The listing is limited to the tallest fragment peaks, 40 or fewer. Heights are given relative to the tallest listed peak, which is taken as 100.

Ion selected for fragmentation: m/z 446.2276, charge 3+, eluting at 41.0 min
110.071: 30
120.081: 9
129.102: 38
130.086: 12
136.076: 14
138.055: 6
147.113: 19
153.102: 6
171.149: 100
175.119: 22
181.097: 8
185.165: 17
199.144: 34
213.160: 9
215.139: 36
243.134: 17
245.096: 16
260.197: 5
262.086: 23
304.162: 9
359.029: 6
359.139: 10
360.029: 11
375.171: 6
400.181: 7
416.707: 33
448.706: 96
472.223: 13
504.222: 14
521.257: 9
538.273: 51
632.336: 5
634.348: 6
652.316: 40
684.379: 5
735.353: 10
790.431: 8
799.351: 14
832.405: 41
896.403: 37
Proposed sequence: VVLEPM(ox)NPHER (0.99)
Chemical formula: C57H93N17O18S
Theoretical neutral mass: 1335.6605 Da
Matched intensity: 78%
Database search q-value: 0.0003
Peak assignments:
110.071: 30 <Imm-H>
120.081: 9 <?>
129.102: 38 <?>
130.086: 12 <?>
136.076: 14 <?>
138.055: 6 <?>
147.113: 19 <?>
153.102: 6 <?>
171.149: 100 <a2>
175.119: 22 <y1>
181.097: 8 <?>
185.165: 17 <internal VL-CO>
199.144: 34 <b2>
213.160: 9 <internal VL>
215.139: 36 <internal LE-CO>
243.134: 17 <internal LE>
245.096: 16 <internal PM(ox)>
260.197: 5 <?>
262.086: 23 <internal M(ox)N>
304.162: 9 <y2>
359.029: 6 <?>
359.139: 10 <internal PM(ox)N>
360.029: 11 <?>
375.171: 6 <?>
400.181: 7 <y6^2+>
416.707: 33 <y7-CH4SO^2+>
448.706: 96 <y7^2+>
472.223: 13 <?>
504.222: 14 <y8-H2O^2+>
521.257: 9 <?>
538.273: 51 <y4>
632.336: 5 <?>
634.348: 6 <?>
652.316: 40 <y5>
684.379: 5 <?>
735.353: 10 <y6-CH4SO>
790.431: 8 <?>
799.351: 14 <y6>
832.405: 41 <y7-CH4SO>
896.403: 37 <y7>

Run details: Digestion of the proteins employed trypsin. Data were collected with HCD fragmentation on Orbitrap Exploris 480.